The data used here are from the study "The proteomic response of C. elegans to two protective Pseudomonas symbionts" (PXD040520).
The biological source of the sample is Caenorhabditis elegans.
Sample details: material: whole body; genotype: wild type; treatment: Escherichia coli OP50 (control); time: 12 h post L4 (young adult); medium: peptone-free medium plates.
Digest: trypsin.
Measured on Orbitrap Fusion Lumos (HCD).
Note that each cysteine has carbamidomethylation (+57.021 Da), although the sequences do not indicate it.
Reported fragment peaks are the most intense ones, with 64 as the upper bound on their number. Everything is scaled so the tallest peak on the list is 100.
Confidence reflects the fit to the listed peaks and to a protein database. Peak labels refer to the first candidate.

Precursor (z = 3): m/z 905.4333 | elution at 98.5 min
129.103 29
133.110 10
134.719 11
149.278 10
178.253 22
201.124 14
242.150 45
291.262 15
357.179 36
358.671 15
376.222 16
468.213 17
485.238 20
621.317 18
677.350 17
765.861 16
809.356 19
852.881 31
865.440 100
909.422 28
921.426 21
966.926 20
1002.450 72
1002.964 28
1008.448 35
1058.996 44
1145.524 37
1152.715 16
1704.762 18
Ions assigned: 129.103: y1-H2O | 201.124: int IS | 242.150: b2 | 357.179: int QDI | 376.222: y3 | 468.213: b4-NH3 | 485.238: b4 | 621.317: y6 | 809.356: y16++ | 852.881: y17++ | 909.422: y18++ | 921.426: y9 | 966.926: y19++ | 1002.450: y20++ | 1008.448: y10 | 1058.996: y21++ | 1145.524: y11 | 1704.762: y17
Leading candidate: LQQDIIADISSGAEQHSGQDSGTTQK
Conf.: secure
Other possibilities: n/a
Precursor error: -0.4 ppm | Bond coverage: 13 of 25 | Precursor neutral mass: 2713.278 Da